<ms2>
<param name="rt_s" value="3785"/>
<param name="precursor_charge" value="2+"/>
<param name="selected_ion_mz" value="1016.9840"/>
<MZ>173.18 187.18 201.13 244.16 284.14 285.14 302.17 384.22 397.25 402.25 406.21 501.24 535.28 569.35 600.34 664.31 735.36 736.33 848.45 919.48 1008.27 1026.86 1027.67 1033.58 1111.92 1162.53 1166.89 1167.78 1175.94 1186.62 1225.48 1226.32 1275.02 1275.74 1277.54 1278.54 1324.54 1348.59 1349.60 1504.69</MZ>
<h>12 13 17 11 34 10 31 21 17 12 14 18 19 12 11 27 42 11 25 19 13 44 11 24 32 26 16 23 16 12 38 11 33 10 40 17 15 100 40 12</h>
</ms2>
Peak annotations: y3 = 406.21; y4 = 535.28; y5 = 664.31; y6 = 735.36; y7 = 848.45; y8 = 919.48; y9 = 1033.58; y10 = 1162.53; y11 = 1277.54; y12 = 1348.59; y14 = 1504.69; b2 = 201.13; b3 = 302.17; b3-H2O = 284.14; b4-H2O = 397.25; b6-NH3 = 569.35; a2 = 173.18; a5 = 501.24; prec-H2O 2+ = 1008.27; y6 13C = 736.33; y11 13C = 1278.54; y12 13C = 1349.60
Peptide candidates: {"SLTINGVADENALAEECQR": 0.99}
Elemental formula: C82H137N25O33S
Error: +0.2 ppm
Bonds covered: 13 of 18
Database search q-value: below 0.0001
From protein: DnaJ homolog subfamily B member 6 (Dnajb6, O54946)
Position in protein: 227-245
Species: Mus musculus

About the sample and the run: Sample origin: Mus musculus. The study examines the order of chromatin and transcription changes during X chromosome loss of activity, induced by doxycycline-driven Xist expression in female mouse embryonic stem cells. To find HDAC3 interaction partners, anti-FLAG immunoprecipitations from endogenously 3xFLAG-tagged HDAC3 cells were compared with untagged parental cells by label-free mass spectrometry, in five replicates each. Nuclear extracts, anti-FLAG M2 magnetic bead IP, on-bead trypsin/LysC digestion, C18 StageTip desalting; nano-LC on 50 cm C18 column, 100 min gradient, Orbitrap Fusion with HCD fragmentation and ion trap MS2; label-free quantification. The sample: strain: TX1072 female embryonic stem cell line or derived clone; material: embryonic stem cell nuclear extract; extract: anti-FLAG immunoprecipitation, on-bead digest. Proteolytic enzyme: trypsin. MS/MS on Orbitrap Fusion, fragmentation by HCD. Fragments were measured at unit resolution, so match them within 0.5 m/z.